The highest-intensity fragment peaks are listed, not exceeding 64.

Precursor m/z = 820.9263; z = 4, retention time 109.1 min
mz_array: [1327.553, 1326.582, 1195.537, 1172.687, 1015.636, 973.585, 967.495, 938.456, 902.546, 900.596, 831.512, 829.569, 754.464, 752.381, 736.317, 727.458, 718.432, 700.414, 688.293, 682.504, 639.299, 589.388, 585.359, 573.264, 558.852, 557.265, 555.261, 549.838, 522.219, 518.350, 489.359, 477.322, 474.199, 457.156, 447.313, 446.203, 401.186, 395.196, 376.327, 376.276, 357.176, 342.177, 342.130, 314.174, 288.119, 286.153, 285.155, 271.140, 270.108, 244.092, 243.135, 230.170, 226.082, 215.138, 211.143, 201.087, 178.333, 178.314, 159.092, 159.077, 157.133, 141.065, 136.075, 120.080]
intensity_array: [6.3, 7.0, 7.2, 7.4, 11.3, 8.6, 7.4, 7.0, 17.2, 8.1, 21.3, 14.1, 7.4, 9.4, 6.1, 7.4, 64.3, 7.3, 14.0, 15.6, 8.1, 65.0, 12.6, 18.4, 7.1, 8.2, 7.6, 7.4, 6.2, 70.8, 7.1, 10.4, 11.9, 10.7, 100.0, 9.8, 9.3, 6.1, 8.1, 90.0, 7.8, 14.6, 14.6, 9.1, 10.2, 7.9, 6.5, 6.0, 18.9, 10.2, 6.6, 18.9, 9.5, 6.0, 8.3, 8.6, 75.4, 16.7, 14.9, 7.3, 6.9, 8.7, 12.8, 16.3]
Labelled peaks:
* 141.065 = b2-H2O
* 159.077 = b2
* 159.092 = Imm-W
* 201.087 = int(AE)
* 215.138 = int(EL-CO)
* 226.082 = int(EN-H2O)
* 230.170 = tag ion
* 243.135 = int(EL)
* 244.092 = int(EN)
* 270.108 = b3-H2O
* 271.140 = int(GAAA)
* 285.155 = int(AAAA)
* 286.153 = int(WV)
* 288.119 = b3
* 314.174 = int(IAE)
* 342.130 = int(DPE)
* 357.176 = int(NEL)
* 376.276 = y1
* 446.203 = a4
* 447.313 = y2
* 457.156 = int(DPED)
* 474.199 = b4
* 518.350 = y3
* 555.261 = b5-H2O
* 573.264 = b5
* 589.388 = y4
* 639.299 = int(PEDPTV)
* 688.293 = b6
* 700.414 = y5-H2O
* 718.432 = y5
* 831.512 = y6
* 902.546 = y7
* 973.585 = y8
* 1172.687 = y11
* 1326.582 = b12
Likeliest peptide: GTEWVDPEDPTVIAENELLGAAAAIEAAAK[TMT6plex]
Probability correct: 99%
Modified residues: a TMT 6/10/11-plex tag on K30
Molecular formula: C142[13C]4H231N34[15N]O50
Bond coverage: 15 of 29
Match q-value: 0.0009
Residues whose order the peaks leave open: G1-T2, P7-V12, I13-L19, G20-A22

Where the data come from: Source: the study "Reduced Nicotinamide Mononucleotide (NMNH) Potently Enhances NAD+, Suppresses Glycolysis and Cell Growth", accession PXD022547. Sample origin: Homo sapiens. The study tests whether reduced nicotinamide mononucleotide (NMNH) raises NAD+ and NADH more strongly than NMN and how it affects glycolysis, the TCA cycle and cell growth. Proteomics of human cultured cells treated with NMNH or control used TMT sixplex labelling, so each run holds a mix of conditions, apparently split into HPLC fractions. Recorded for this sample: material: cultured cells. Protein cleavage by trypsin. The fragmentation method was HCD, and the measurements were made on Orbitrap Fusion Lumos.